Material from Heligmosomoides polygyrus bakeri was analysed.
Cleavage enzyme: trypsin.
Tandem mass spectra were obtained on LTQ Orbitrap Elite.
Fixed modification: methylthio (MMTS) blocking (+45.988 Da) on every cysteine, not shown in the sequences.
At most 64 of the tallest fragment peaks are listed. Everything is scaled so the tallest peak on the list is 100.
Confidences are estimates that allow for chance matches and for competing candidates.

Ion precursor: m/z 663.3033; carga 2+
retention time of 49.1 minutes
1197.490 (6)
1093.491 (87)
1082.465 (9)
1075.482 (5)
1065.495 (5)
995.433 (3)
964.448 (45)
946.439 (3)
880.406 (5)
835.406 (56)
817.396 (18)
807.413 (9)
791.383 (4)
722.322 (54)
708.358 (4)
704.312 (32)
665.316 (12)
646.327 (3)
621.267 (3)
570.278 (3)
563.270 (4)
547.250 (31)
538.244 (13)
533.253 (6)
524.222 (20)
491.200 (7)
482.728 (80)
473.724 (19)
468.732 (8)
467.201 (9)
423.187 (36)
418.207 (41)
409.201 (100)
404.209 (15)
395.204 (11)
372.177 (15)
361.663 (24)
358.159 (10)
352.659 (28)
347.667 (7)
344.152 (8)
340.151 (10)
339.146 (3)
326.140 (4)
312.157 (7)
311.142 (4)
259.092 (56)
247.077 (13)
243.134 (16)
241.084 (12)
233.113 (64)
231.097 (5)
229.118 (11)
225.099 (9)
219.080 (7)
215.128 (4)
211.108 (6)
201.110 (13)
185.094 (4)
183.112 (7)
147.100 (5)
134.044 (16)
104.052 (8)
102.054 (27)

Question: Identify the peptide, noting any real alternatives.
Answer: SHGGAGGPTIEEVD
Conf.: very high

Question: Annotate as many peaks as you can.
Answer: y1 = 134.04 | y2 = 233.11 | y4 = 491.20 | b2 = 225.10 | b4 = 339.15 | b6 = 467.20 | b7 = 524.22 | b8²⁺ = 311.14 | b9 = 722.32 | b9²⁺ = 361.66 | b10 = 835.41 | b10²⁺ = 418.21 | b11 = 964.45 | b11²⁺ = 482.73 | b12 = 1093.49 | b12²⁺ = 547.25 | b9-H2O = 704.31 | b9-H2O²⁺ = 352.66 | b10-H2O = 817.40 | b10-H2O²⁺ = 409.20 | b11-H2O = 946.44 | b11-H2O²⁺ = 473.72 | b12-H2O = 1075.48 | b12-H2O²⁺ = 538.24 | a10 = 807.41 | a12 = 1065.50 | internal-EV-H2O = 211.11 | internal-EV = 229.12 | internal-EE-CO = 231.10 | internal-EE-H2O = 241.08 | internal-IE = 243.13 | internal-EE = 259.09 | internal-EEV-H2O = 340.15 | internal-EEV = 358.16 | internal-IEE = 372.18 | internal-PTIEE = 570.28 | imm(E) = 102.05